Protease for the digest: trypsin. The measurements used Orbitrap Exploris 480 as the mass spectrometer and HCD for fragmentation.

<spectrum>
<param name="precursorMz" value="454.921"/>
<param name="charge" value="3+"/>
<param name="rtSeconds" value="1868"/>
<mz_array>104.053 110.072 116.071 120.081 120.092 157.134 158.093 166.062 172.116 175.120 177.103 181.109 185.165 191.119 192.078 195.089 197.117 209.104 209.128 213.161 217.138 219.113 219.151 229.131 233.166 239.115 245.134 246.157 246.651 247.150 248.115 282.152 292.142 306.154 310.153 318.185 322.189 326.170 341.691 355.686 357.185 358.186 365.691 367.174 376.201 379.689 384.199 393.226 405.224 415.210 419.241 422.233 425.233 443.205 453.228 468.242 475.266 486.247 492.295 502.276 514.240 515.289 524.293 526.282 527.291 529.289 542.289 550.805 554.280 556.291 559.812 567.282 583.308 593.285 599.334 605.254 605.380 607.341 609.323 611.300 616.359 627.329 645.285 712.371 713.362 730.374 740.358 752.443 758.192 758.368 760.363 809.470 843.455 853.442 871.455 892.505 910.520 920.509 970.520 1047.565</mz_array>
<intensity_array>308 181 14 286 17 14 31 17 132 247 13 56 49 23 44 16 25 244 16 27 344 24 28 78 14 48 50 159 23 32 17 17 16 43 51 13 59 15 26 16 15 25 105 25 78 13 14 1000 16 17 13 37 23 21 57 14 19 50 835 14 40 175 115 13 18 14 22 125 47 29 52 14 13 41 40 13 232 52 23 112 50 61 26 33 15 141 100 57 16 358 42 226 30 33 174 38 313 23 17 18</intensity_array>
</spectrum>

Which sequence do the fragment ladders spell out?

The precursor at m/z 454.921, charge 3+, has a neutral mass of 1361.741 Da.

y ladder from the C-terminus, baseline water + proton = 19.018:
y1 175.120: +156.102 = R
y2 246.157: +71.037 = A
y3 393.226: +147.069 = F
y4 492.295: +99.069 = V
y5 605.380: +113.085 = L/I
y6 752.443: +147.063 = F
y7 809.470: +57.027 = G
y8 910.520: +101.050 = T
Step from the final y ion to the whole peptide (MH+): 452.23 = an unresolved gap

b series, read from the N-terminus, starting from a proton (1.007):
b2 245.134: +244.127 = tentatively F + P, or L/I + M, order unknown
b4 453.228: +208.094 = tentatively A + H, order unknown
b5 554.280: +101.052 = T
b6 611.300: +57.020 = G
b7 758.368: +147.068 = F
b8 871.455: +113.087 = L/I
b9 970.520: +99.065 = V
From the last b ion to the whole peptide (MH+, less water): 374.22 = an unresolved gap

Combined: [gap 244.127][gap 208.094]TGFLVFAR. These steps give only the mass of each gap. I and L are not distinguished.

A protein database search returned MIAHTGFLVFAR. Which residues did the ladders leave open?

The gap of 244.127 is MI, calculated 244.125.
The gap of 208.094 is AH, calculated 208.096.
Calculated mass 1361.728 Da; observed 1361.741 Da.

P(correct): 99%
Fragment ions: y3 (393.226); y4 (492.295); b7 (758.368); a2 (217.138); y8 (910.520); immonium M (104.053); immonium F (120.081); y1 (175.120); int AH (209.104); y5 (605.380); y7 (809.470); immonium H (110.072); y9-H2O++ (515.289); b8 (871.455); y2 (246.157); a7 (730.374); y10-H2O++ (550.805); y9++ (524.293); b6 (611.300); b7-H2O (740.358); y3-NH3 (376.201); y2-NH3 (229.131); int IAH (322.189); y6 (752.443); b4 (453.228); int AH-CO (181.109); y10++ (559.812); int AHT (310.153); y11++ (616.359); b2 (245.134); int LV-CO (185.165); int HT (239.115); b5 (554.280); b6++ (306.154); b6-H2O (593.285); y8-H2O (892.505); b8-H2O (853.442); y1-NH3 (158.093); a8 (843.455); int LV (213.161); int AHTG (367.174); y3++ (197.117); int FA (219.113); y4++ (246.651); a4 (425.233); int FA-CO (191.119); int HTGF (443.205); y4-NH3 (475.266); b9 (970.520); int AHT-H2O (292.142); int GFL (318.185); a6 (583.308); b7++ (379.689); a5 (526.282)